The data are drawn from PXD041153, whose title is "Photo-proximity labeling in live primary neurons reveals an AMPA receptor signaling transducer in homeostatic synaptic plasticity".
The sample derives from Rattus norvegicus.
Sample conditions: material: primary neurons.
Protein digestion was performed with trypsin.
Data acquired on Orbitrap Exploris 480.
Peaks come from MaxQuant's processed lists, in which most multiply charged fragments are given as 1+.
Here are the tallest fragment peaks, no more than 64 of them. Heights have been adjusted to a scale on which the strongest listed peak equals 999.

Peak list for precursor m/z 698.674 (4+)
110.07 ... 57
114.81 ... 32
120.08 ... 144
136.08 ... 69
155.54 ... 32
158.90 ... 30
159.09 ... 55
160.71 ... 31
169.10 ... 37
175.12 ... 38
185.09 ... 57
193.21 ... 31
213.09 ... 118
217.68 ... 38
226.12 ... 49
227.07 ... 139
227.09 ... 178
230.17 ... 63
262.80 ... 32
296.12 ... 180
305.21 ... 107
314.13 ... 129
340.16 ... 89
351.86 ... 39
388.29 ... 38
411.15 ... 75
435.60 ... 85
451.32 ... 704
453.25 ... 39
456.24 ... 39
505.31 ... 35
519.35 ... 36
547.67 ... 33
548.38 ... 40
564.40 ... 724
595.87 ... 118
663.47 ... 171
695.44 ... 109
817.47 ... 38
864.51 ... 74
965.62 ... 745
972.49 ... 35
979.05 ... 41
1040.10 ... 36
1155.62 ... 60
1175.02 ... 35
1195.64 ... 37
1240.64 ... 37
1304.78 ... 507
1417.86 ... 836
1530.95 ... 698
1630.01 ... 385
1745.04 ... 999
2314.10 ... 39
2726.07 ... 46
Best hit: [TMTpro]-DIK[TMTpro]PQNLLVDPDTAVLK[TMTpro] [almost certain]
Elemental formula: C108[13C]21H218N24[15N]6O36 | Theoretical neutral mass: 2790.6677 Da | Intensity explained: 78% | Bond coverage: 10 of 16 | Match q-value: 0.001 | Neutral mass: 2790.667 Da
Assigned peaks:
451.32 y1
564.40 y2
663.47 y3
965.62 b3
595.87 b5++
1304.78 b6
1417.86 b7
1530.95 b8
1630.01 b9
1745.04 b10
864.51 b10-NH3++
185.09 int(DP-CO)
213.09 int(DP)
226.12 int(PQ)
296.12 int(PDT-H2O)
314.13 int(PDT)
340.16 int(PQN)
453.25 int(PQNL)
305.21 whole tag